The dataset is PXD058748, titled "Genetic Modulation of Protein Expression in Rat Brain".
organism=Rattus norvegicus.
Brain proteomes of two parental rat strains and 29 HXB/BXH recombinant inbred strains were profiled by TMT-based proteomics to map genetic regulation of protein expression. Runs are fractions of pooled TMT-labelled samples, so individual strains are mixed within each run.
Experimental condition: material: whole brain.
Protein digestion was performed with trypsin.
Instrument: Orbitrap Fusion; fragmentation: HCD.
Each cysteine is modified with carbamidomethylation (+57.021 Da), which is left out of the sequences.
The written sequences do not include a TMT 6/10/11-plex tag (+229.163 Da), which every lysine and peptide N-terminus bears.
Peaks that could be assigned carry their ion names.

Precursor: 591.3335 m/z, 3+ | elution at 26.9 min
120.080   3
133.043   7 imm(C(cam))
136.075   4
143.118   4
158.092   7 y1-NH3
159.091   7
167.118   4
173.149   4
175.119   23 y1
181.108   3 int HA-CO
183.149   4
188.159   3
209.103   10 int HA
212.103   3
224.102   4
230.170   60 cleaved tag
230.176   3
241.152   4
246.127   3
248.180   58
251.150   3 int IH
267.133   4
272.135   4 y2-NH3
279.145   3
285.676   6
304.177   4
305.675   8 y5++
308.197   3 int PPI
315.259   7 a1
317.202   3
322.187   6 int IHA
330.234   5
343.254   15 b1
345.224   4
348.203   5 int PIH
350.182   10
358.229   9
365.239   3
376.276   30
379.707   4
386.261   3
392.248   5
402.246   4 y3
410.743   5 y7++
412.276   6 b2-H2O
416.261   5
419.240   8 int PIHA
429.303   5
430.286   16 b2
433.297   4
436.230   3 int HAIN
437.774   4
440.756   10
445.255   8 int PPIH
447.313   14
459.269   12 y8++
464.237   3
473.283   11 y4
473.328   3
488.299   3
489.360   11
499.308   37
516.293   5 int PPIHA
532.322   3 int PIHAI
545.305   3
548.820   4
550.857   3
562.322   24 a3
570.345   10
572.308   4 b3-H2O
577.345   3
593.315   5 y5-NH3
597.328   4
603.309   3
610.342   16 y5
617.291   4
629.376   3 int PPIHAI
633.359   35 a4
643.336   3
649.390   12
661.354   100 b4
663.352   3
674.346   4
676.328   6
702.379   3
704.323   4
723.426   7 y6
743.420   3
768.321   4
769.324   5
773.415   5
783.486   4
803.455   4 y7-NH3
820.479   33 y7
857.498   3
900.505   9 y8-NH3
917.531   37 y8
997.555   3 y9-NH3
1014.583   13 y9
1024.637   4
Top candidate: LSCAPPPPIHAINR, probability 99%
PTMs: only the fixed ones
Molecular formula: C76[13C]4H131N22[15N]O20S
Bonds covered: 11 of 13